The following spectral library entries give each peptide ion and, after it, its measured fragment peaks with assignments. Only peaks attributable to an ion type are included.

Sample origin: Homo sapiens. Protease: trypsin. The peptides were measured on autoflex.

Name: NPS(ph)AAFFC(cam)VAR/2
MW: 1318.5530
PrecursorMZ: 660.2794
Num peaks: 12
345.224 23 y3
423.199 27 b5-H3PO4
505.253 29 y4
505.745 86 y9-H3PO4^2+
611.296 19 precursor-H3PO4^2+
651.778 28 precursor-NH3^2+
652.318 100 y5
799.386 74 y6
870.428 51 y7
941.459 40 y8
1010.477 100 y9-H3PO4
1108.462 19 y9
Reliability: firm

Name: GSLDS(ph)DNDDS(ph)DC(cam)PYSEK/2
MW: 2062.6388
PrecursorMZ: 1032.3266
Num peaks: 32
258.145 11 b3
276.155 9 y2
363.185 31 y3
373.171 15 b4
526.249 13 y4
557.218 12 b6-H3PO4
605.290 12 y5-H2O
623.300 100 y5
655.194 9 b6
671.263 11 b7-H3PO4
769.238 5 b7
783.330 31 y6
786.288 9 b8-H3PO4
837.248 5 y13-H2O^2+
846.254 7 y13^2+
854.770 11 y14-H3PO4^2+
855.265 17 y14-H3PO4^2+ isotope
884.270 6 b8
898.356 10 y7
901.315 11 b9-H3PO4
911.306 12 y15-H3PO4^2+
954.831 6 y16-H3PO4^2+
960.300 6 y15^2+
967.379 11 y8-H3PO4
983.338 54 precursor-H3PO4^2+
999.295 7 b9
1065.354 15 y8
1082.411 13 y9-H3PO4
1180.388 8 y9
1197.434 6 y10-H3PO4
1295.413 7 y10
1409.456 6 y11
Reliability: firm